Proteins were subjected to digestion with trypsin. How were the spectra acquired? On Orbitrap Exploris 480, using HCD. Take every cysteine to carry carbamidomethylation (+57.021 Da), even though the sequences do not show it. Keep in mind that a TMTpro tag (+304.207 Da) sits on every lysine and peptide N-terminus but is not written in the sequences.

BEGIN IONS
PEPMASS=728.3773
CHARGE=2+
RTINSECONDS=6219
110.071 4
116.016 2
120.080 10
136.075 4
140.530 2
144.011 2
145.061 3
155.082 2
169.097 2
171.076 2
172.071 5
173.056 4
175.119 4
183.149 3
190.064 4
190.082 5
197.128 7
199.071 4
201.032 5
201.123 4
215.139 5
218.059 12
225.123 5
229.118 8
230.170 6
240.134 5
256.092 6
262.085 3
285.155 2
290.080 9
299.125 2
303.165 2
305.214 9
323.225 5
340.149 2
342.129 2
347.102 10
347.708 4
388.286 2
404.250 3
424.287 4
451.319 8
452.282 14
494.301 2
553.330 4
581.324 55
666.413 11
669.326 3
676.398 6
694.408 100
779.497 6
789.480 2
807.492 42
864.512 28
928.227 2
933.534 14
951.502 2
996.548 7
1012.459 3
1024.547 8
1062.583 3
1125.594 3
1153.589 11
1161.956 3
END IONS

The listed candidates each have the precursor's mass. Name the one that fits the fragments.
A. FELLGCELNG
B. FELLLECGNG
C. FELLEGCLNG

Answer: A
b and y ions matched to peaks: 9 for A, 5 for B and 7 for C.

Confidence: 0.99
Fragment annotation:
imm. F 120.080
y2-H2O 172.071
y2-NH3 173.056
int. GC-CO 190.064
y2 190.082
int. GC 218.059
int. CE-CO 262.085
y3-H2O 285.155
int. CE 290.080
y3 303.165
cleaved tag 305.214
int. GCE 347.102
a1 424.287
b1 452.282
a2 553.330
b2 581.324
a3 666.413
b3-H2O 676.398
b3 694.408
a4 779.497
b4-H2O 789.480
b4 807.492
b5 864.512
a6 996.548
b6 1024.547
a7 1125.594
b7 1153.589